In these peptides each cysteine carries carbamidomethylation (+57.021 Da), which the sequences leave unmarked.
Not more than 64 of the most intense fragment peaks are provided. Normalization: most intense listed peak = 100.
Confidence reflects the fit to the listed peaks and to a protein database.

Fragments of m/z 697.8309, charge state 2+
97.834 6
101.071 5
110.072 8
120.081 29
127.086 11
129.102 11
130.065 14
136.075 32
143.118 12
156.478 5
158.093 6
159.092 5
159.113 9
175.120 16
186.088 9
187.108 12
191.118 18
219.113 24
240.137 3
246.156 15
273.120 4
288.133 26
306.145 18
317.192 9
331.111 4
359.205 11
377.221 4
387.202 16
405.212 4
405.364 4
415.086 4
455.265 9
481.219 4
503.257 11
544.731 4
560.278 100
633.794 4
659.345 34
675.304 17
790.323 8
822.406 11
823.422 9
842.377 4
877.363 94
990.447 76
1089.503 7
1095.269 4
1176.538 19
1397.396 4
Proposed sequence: FASVISDDQDAAR
Confidence: 99%
Modified residues: none
Elemental formula: C58H91N17O23
Calculated mass: 1393.6474 Da
Matched intensity: 66%
Backbone bonds with an ion: 9 of 12
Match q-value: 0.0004
Stretches of unproven order: F1-A2, S6-D7, Q9-D10
Peak assignments: {"imm(Q)": 101.071, "imm(F)": 120.081, "y1-NH3": 158.093, "int SV-CO": 159.113, "y1": 175.120, "int SV": 187.108, "a2": 191.118, "b2": 219.113, "y2": 246.156, "b3-H2O": 288.133, "b3": 306.145, "y3": 317.192, "b4-H2O": 387.202, "b4": 405.212, "y5": 560.278, "y6": 675.304, "y8": 877.363, "y9": 990.447, "y11": 1176.538}

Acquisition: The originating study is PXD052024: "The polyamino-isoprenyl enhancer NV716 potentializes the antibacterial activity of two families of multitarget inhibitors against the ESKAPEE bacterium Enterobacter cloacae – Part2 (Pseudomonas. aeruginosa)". Sample from Pseudomonas aeruginosa BWHPSA046. Conditions of this sample: strain: PAO1; material: total cell lysate; extract: streptavidin enrichment of desthiobiotin-clicked proteins. The proteins underwent trypsin digestion. The instrument was Q Exactive Plus. Fragment m/z values are singly charged equivalents where a charge could be assigned, and as recorded otherwise.